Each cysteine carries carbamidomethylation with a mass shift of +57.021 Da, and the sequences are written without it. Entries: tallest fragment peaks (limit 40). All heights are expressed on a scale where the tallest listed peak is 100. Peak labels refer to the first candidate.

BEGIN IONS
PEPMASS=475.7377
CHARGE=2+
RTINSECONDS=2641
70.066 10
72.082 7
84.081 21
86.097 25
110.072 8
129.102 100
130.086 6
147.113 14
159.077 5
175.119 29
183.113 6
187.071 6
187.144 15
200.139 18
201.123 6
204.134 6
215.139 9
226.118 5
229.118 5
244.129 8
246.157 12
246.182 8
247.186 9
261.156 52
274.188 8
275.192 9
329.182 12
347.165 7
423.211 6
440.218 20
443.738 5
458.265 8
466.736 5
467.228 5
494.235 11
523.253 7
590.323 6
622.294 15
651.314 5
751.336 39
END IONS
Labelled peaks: 175.119: y_1 +R | 347.165: y_3 +GD | 494.235: y_4 +F | 622.294: y_5 +Q | 751.336: y_6 +E | 440.218: y_7++ +K | 200.139: b_2 +AK | 329.182: b_3 +E | 183.113: b_2-NH3 | 466.736: precursor-H2O++ | 467.228: precursor-NH3++ | 84.081: imm. K-NH3
Matches:
* AKEQFGDR (confidence 0.99)
PTMs: none | Elemental formula: C40H63N13O14 | Precursor error: -0.9 ppm | Backbone bonds with an ion: 6 of 7 | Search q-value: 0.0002 | Order not fixed by the main ion series: G6-D7

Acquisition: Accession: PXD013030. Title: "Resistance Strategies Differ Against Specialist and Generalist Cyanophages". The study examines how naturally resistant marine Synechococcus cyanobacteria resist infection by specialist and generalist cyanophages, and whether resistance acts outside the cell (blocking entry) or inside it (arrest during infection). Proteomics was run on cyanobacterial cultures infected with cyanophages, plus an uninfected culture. Conditions of this sample: organism: Synechococcus; treatment: uninfected. The sample was digested using trypsin. The fragmentation method was HCD, and the measurements were made on Q Exactive.